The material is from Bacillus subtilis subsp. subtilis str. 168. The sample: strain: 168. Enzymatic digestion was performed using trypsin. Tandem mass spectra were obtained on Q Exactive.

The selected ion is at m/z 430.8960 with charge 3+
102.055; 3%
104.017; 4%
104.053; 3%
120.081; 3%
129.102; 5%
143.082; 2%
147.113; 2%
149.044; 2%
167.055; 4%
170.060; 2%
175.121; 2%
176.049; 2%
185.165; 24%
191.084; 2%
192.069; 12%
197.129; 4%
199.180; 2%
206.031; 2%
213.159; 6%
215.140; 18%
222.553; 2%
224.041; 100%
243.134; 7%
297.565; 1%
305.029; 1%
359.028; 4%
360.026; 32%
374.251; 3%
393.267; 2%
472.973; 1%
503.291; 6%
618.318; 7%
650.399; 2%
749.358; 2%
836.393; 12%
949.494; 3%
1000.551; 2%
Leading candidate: VIELSMDEARK [very strong, 99%]
PTMs: none | Precursor error: +1.0 ppm | Matched intensity: 25% | Backbone bonds with an ion: 7 of 10 | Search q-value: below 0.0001 | Organism: Bacillus subtilis
Peak labels: E immonium (102.055), M immonium (104.053), y1-H2O (129.102), y1 (147.113), a2 (185.165), b2 (213.159), y3 (374.251), y4 (503.291), y5 (618.318), y6 (749.358), y7 (836.393)